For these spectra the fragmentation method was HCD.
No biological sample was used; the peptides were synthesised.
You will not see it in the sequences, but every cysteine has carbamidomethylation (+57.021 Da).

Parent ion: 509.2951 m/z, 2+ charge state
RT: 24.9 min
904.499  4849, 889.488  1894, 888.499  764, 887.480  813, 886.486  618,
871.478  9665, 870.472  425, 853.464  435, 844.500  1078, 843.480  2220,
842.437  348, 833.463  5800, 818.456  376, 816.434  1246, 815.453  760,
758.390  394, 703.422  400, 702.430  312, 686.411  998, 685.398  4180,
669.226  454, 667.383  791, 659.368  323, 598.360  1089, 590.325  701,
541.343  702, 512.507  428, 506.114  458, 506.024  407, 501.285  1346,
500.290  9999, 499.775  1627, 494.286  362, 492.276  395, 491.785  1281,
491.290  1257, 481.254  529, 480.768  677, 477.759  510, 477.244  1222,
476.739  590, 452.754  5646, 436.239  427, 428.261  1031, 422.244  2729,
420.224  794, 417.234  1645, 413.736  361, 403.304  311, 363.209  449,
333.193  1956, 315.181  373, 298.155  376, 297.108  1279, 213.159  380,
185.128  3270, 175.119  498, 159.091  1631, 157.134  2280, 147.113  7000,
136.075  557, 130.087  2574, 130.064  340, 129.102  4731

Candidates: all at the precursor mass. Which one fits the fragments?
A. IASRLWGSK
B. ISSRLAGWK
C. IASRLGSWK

The answer is IASRLGSWK, option C.

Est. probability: 99%
Fragment assignments: y1-H2O+ = 129.10, y1-NH3+ = 130.09, y1+ = 147.11, a2+ = 157.13, immonium W = 159.09, b2+ = 185.13, y2-H2O+ = 315.18, y2+ = 333.19, y7++ = 417.23, y3+ = 420.22, b4+ = 428.26, b8++ = 436.24, y8++ = 452.75, y4+ = 477.24, precursor-H2O++ = 500.29, b5+ = 541.34, y5+ = 590.33, b6+ = 598.36, b7-H2O+ = 667.38, b7+ = 685.40, y7-H2O+ = 815.45, y7-NH3+ = 816.43, y7+ = 833.46, a8+ = 843.48, b8-H2O+ = 853.46, b8+ = 871.48, y8-H2O+ = 886.49, y8-NH3+ = 887.48, y8+ = 904.50